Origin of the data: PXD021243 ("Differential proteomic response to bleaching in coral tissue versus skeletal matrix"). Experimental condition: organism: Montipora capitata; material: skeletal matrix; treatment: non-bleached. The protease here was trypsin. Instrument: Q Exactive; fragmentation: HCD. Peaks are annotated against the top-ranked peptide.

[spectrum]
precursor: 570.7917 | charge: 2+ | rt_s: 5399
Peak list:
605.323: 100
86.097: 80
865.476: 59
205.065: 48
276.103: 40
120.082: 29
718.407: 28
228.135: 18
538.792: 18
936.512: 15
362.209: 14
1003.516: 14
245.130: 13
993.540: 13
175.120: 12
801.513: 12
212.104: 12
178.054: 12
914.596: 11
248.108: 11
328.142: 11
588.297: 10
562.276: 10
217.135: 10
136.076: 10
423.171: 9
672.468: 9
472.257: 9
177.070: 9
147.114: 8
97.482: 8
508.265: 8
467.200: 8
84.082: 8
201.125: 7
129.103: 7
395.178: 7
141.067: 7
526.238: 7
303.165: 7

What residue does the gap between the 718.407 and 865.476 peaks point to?
With a residue mass of 147.068, phenylalanine (F) matches the gap of 147.069.

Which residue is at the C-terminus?
Arginine [R].

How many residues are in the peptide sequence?
9 residues in total.

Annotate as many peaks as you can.
y1 +R 175.120 | y3 +WF 508.265 | y4 +P 605.323 | y4++ 303.165 | y5 +L 718.407 | y6 +F 865.476 | y7 +A 936.512 | y8 +G 993.540 | b2 +M(+15.99)G 205.065 | b3 +A 276.103 | b4 +F 423.171 | y4-NH3 588.297 | b2-CH4SO 141.067 | b3-CH4SO 212.104 | b5-CH4SO 472.257 | a2 177.070 | a3 248.108 | a4 395.178 | precursor-CH4SO++ 538.792 | precursor-NH3++ 562.276 | Imm-L/I 86.097 | Imm-F 120.082

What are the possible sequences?
M(+15.99)GAFLPWFR
Certainty: almost certain

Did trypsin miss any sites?
No site was missed.

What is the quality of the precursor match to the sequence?
The calculated value is m/z 570.7866, and the resulting error is +9.0 ppm.

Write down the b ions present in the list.
b2, b3 and b4.